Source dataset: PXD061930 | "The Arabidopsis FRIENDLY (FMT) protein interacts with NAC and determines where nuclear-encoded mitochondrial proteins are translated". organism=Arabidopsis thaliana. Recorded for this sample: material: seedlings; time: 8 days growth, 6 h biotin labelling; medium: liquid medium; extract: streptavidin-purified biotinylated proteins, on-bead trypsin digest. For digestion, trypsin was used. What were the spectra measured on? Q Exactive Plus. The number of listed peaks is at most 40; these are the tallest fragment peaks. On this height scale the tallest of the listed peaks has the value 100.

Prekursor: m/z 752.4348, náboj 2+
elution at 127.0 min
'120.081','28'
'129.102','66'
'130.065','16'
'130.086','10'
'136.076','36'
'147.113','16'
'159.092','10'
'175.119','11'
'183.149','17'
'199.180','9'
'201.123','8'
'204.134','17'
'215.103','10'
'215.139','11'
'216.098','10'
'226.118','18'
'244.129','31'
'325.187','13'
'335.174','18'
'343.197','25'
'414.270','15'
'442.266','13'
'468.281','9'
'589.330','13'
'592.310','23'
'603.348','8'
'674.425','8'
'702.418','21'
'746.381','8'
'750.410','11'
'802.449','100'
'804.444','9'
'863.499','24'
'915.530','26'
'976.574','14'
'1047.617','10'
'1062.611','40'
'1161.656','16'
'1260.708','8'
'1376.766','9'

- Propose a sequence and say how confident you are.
  KDVVFLPISGLMGK [secure]

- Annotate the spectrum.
  120.081 = Imm-F | 129.102 = y1-H2O | 130.086 = y1-NH3 | 147.113 = y1 | 201.123 = int. IS | 204.134 = y2 | 215.103 = int. DV | 226.118 = b2-H2O | 244.129 = b2 | 325.187 = b3-H2O | 335.174 = y3 | 343.197 = b3 | 414.270 = a4 | 442.266 = b4 | 468.281 = int. PISGL | 589.330 = b5 | 592.310 = y6 | 674.425 = a6 | 702.418 = b6 | 802.449 = y8 | 915.530 = y9 | 1062.611 = y10

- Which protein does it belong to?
  T10O22.4 (Q9LM39), residues 319 to 332; number of other genes with the same peptide: 4.

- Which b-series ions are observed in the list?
  b2, b3, b4, b5 and b6.